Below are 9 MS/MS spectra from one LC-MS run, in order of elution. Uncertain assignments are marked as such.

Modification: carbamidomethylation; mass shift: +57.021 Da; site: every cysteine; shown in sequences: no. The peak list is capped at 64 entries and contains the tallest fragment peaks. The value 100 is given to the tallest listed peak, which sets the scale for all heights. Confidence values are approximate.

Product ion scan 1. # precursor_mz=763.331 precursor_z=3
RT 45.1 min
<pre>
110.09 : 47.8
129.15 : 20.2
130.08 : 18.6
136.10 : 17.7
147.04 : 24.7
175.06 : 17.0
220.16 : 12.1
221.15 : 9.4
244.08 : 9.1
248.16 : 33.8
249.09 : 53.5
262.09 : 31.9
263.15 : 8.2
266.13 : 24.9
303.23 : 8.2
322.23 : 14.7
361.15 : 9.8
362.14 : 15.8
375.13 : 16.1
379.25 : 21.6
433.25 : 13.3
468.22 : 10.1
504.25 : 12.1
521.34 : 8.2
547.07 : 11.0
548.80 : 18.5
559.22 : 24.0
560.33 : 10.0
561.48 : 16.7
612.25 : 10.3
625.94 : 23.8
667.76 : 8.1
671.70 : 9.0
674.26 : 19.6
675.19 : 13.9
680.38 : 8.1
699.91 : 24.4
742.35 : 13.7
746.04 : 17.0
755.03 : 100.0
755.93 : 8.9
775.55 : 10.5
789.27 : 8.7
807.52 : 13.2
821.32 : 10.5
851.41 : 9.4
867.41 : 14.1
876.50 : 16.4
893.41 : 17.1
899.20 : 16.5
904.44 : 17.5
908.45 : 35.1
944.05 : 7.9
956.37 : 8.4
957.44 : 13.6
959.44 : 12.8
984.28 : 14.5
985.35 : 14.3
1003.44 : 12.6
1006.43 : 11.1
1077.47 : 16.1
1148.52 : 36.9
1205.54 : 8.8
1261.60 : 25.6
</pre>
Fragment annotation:
147.04	y1 +K
262.09	y2 +D
375.13	y3 +I
559.22	b5
674.26	b6 +D
821.32	b7 +F
984.28	b8 +Y
561.48	b9^2+ +H
625.94	b10^2+ +E
807.52	b13^2+ +M(ox)TD
957.44	b16^2+ +SNV
129.15	y1-18
244.08	y2-18
956.37	a8
110.09	H immonium
136.10	Y immonium
560.33	b5 isotope
Matches:
- TREGN(deam)DFYHEM(ox)TDSNVIDK (0.95)
Modifications: deamidation on N5 and oxidation on M11
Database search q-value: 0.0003

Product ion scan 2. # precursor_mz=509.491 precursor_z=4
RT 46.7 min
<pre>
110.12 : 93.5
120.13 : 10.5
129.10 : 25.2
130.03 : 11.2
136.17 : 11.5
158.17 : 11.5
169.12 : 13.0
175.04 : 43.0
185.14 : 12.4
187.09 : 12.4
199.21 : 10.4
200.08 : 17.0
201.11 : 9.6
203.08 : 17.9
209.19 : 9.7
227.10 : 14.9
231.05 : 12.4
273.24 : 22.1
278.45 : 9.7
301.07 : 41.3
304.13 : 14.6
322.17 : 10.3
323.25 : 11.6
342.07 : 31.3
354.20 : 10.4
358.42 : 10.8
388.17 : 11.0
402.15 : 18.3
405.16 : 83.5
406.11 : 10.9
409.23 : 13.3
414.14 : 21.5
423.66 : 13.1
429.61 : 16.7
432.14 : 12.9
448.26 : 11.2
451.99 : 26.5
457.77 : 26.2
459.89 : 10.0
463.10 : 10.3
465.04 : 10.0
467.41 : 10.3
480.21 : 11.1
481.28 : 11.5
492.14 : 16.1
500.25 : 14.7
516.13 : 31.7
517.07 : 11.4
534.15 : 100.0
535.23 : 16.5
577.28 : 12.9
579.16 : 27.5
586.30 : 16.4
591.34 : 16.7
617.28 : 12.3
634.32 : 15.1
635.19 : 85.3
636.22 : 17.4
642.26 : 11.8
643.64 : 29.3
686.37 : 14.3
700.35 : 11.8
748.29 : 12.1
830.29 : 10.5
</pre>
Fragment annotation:
175.04	y1 +R
304.13	y2 +E
405.16	y3 +T
534.15	y4 +E
635.19	y5 +T
748.29	y6 +L
301.07	b2 +HY
432.14	b3 +M
579.16	b4 +F
409.23	b6^2+ +HT
586.30	b9^2+ +KPE
643.64	b10^2+ +D
700.35	b11^2+ +L
516.13	y4-18
414.14	b3-18
110.12	H immonium
120.13	F immonium
406.11	y3 isotope
517.07	y4-18 isotope
535.23	y4 isotope
636.22	y5 isotope
Matches:
- HYMFHTKPEDLTETER via the M+1 peak (0.99)
Modifications: none
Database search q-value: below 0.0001

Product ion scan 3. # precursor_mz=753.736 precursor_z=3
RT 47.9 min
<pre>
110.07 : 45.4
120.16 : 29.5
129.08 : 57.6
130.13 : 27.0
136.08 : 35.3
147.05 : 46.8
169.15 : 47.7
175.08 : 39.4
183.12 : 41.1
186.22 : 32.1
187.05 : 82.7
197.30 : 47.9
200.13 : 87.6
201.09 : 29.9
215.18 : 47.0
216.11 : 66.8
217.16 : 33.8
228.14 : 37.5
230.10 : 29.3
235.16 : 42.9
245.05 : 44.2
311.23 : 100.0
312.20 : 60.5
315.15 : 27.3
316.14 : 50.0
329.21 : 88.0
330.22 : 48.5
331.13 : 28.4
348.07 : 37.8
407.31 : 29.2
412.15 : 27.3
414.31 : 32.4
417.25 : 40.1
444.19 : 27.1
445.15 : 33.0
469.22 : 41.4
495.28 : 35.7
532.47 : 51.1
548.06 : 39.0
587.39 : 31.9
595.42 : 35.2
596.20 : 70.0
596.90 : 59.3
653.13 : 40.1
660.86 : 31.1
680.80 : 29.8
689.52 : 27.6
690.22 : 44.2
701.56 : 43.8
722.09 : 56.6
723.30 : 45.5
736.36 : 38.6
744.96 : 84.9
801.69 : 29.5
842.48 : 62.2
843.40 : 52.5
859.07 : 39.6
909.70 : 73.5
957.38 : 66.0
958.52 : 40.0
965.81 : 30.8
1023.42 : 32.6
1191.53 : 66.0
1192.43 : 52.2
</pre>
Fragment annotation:
147.05	y1 +K
469.22	y4 +PPK
842.48	y7 +GCR
957.38	y8 +N(deam)
1191.53	y10 +PH
596.20	y10^2+
653.13	y11^2+ +I
701.56	y12^2+ +P
801.69	y14^2+ +VT
859.07	y15^2+ +D
909.70	y16^2+ +T
965.81	y17^2+ +I
1023.42	y18^2+ +N
215.18	b2 +IT
329.21	b3 +N
129.08	y1-18
187.05	a2
110.07	H immonium
958.52	y8 isotope
1192.43	y10 isotope
Matches:
- ITNITDVTPIPHN(deam)GCRPPKK (0.85)
Modifications: deamidation on N13

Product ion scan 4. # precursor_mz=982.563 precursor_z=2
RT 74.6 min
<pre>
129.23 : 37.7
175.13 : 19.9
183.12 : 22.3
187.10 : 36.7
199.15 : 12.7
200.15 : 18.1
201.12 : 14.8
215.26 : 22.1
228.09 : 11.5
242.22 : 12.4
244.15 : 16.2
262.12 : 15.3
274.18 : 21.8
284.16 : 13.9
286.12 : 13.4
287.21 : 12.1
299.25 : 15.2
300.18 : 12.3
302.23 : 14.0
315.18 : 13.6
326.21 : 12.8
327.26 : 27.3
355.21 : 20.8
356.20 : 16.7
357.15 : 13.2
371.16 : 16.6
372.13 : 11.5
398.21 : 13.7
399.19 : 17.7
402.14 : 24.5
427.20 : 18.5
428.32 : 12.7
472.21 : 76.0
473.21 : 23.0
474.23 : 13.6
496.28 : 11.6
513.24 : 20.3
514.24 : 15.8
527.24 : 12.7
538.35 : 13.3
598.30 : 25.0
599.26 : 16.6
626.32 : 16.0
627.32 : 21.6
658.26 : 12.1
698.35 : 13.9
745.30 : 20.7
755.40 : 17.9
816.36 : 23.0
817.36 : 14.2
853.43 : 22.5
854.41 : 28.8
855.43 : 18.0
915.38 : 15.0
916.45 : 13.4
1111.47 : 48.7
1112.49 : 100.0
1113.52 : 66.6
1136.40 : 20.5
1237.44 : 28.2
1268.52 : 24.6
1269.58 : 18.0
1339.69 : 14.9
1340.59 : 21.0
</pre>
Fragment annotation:
175.13	y1 +R
274.18	y2 +V
474.23	y4 +AE
1111.47	y10
228.09	b2 +KV
327.26	b3 +V
398.21	b4 +A
513.24	b5 +D
626.32	b6 +I
853.43	b9 +AGV
496.28	b5-17
200.15	a2
299.25	a3
598.30	a6
Matches:
- KVVADIAGVPAQ(deam)INIAEVR (0.45)
- KVVADIAGVPAQIN(deam)IAEVR (0.40)
The peaks do not settle the modification site.

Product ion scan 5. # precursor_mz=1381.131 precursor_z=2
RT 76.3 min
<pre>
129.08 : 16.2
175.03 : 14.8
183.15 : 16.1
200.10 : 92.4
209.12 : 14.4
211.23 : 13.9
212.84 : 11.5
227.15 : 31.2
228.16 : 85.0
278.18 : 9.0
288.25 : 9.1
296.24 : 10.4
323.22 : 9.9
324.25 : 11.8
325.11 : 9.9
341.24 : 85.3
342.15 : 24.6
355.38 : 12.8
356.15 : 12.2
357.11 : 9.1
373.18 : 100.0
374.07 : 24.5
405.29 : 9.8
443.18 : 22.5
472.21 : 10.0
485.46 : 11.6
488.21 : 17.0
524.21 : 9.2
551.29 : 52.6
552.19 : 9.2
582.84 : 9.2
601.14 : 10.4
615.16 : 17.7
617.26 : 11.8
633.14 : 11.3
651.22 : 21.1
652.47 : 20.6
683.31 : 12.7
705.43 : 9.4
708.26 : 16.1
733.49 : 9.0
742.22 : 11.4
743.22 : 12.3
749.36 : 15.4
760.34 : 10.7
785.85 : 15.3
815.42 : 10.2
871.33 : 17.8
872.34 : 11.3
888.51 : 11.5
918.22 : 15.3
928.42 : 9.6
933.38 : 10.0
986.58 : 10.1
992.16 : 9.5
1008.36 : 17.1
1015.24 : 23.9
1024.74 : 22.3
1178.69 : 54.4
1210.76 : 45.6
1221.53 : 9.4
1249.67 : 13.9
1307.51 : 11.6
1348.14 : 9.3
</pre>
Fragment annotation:
373.18	y3 +PEK
488.21	y4 +D
651.22	y5 +Y
708.26	y6 +G
871.33	y7 +Y
1210.76	y20^2+
228.16	b2 +NL
341.24	b3 +I
129.08	y1-18
323.22	b3-18
324.25	b3-17
200.10	a2
374.07	y3 isotope
872.34	y7 isotope
Matches:
- NLIPPTM(ox)WGYNDDIKDYGYDPEK via the M+1 peak (0.90)
Modifications: oxidation on M7
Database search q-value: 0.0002

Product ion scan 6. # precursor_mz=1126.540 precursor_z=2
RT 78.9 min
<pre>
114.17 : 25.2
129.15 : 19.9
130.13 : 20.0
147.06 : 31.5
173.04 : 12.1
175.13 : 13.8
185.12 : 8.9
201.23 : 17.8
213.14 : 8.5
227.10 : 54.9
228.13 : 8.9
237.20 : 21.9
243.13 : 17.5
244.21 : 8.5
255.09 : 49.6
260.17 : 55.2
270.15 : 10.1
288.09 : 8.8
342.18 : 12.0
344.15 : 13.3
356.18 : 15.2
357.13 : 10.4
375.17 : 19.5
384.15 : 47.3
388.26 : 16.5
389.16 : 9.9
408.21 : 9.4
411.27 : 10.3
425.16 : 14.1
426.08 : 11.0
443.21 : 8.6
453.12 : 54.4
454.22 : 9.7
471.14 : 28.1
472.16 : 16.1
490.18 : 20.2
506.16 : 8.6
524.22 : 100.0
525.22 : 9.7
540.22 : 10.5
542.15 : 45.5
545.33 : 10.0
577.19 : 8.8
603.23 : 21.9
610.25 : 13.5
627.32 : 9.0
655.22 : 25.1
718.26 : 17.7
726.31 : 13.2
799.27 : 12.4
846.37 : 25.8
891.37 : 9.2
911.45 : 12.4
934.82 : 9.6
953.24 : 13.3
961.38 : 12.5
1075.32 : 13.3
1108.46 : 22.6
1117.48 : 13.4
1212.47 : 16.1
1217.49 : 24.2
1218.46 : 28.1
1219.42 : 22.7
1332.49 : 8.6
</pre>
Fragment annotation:
147.06	y1 +K
260.17	y2 +L
375.17	y3 +D
490.18	y4 +D
603.23	y5 +I
718.26	y6 +D
846.37	y8 +GA
961.38	y9 +D
1075.32	y10 +N
1212.47	y11 +H
799.27	y15^2+
891.37	y17^2+ +AI
934.82	y18^2+ +S
255.09	b2 +(ac)-VL
384.15	b3 +E
471.14	b4 +S
542.15	b5 +A
655.22	b6 +I
726.31	b7 +A
911.45	b9 +NA
243.13	y2-17
453.12	b4-18
524.22	b5-18
114.17	a1
227.10	a2
356.18	a3
443.21	a4
627.32	a6
1117.48	precursor-18^2+
454.22	b4-18 isotope
525.22	b5-18 isotope
Matches:
- (ac)-VLESAIANAEHNDGADIDDLK (0.90)
Modifications: acetylation on the N-terminus
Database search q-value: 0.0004

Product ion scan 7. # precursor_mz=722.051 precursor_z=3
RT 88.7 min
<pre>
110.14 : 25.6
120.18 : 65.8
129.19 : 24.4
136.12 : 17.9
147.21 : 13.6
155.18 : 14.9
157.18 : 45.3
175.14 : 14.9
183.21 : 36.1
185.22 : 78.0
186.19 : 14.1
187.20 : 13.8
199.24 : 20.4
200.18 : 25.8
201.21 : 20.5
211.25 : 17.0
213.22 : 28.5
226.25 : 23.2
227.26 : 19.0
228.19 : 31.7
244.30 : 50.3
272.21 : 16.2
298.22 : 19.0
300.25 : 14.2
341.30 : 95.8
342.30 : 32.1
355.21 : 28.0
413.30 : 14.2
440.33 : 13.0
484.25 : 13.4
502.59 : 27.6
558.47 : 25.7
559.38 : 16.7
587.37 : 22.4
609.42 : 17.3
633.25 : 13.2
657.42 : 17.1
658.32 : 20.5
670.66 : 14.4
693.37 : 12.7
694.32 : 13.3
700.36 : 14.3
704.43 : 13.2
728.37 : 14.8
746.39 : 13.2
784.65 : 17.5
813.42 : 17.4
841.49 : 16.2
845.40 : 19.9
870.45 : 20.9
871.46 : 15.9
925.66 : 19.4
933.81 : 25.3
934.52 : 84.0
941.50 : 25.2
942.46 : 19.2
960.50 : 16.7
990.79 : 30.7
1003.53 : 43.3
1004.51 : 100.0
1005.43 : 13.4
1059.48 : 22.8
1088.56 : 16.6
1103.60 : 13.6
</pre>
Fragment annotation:
147.21	y1 +K
244.30	y2 +P
587.37	y5 +SQQ
700.36	y6 +I
813.42	y7 +L
870.45	y8 +G
941.50	y9 +A
1088.56	y10 +F
670.66	y12^2+ +NH
784.65	y14^2+ +IN(deam)
990.79	y18^2+
185.22	b2 +SP
298.22	b3 +I
355.21	b4 +G
484.25	b5 +E
129.19	y1-18
226.25	y2-18
157.18	a2
110.14	H immonium
120.18	F immonium
942.46	y9 isotope
Matches:
- SPIGELIN(deam)NHFAGLISQQPK (0.55)
- SPIGELINN(deam)HFAGLISQQPK (0.40)
The peaks do not settle the modification site.

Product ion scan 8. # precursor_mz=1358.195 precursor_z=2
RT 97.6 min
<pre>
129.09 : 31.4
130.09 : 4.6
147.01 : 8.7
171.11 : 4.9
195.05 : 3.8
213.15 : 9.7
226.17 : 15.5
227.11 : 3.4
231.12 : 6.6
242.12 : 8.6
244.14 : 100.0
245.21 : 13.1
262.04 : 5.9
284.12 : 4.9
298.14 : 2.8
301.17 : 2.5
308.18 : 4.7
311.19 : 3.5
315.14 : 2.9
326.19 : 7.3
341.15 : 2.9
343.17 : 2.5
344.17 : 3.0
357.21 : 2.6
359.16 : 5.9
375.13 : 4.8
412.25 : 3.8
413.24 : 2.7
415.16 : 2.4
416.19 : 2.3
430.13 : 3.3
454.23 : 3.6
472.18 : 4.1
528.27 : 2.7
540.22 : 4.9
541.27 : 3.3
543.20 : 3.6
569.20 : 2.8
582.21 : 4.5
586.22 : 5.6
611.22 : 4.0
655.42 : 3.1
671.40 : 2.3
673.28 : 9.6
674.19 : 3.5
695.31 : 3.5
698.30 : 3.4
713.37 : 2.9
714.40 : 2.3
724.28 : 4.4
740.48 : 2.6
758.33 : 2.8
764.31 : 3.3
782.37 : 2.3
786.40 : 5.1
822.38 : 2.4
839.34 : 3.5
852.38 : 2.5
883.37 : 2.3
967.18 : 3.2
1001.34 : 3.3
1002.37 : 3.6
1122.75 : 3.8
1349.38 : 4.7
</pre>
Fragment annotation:
147.01	y1 +K
244.14	y2 +P
359.16	y3 +D
586.22	y5 +NL
673.28	y6 +S
786.40	y7 +L
1001.34	y9 +SQ
231.12	b2 +(ac)-ST
344.17	b3 +L
698.30	b6 +KPE
883.37	b8 +GQ
129.09	y1-18
226.17	y2-18
341.15	y3-18
213.15	b2-18
326.19	b3-18
674.19	y6 isotope
Matches:
- (ac)-STLKPEGQQALDQLYSQLSNLDPK (0.60)

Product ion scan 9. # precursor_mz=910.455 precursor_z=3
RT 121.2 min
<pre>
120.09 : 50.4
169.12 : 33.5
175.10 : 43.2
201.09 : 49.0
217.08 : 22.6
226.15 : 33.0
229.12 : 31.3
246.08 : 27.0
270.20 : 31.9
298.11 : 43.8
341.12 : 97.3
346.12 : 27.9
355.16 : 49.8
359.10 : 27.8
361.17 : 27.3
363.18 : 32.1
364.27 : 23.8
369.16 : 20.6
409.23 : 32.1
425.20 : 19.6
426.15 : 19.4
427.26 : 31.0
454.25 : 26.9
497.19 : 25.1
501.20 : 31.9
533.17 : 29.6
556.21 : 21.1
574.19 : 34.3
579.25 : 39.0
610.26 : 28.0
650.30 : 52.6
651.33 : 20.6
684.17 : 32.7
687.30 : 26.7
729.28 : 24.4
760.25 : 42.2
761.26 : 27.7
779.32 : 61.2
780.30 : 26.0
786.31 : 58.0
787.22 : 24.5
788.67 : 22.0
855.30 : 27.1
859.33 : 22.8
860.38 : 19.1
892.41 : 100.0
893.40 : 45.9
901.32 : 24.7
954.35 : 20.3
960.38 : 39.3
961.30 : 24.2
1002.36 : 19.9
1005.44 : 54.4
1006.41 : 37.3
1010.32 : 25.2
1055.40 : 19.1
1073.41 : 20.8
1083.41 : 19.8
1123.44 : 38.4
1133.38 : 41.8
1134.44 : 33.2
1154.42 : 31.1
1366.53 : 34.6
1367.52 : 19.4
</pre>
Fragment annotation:
175.10	y1 +R
361.17	y3 +AD
533.17	y5 +GD
760.25	y7 +NL
859.33	y8 +V
960.38	y9 +T
901.32	y16^2+
1083.41	y20^2+
201.09	b2 +AE
298.11	b3 +P
369.16	b4 +A
270.20	a3
120.09	F immonium
961.30	y9 isotope
Matches:
- AEPAPPPAPVFFALDTFTVNLGDADR via the M+1 peak (0.35)
- NMITGAAQMDGAILVVAATDGPMPQTR (0.05)

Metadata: Organism of origin: Salmonella phage SPN3US. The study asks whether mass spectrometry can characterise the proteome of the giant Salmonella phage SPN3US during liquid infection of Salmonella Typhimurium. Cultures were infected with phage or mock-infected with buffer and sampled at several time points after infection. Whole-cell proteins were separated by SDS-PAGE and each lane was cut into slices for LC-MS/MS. The sample: material: cells; medium: M9CA medium with glucose. The proteins were cleaved with trypsin. MS instrument: Orbitrap Fusion Lumos. Low-resolution MS/MS; allow 0.5 m/z on fragment masses.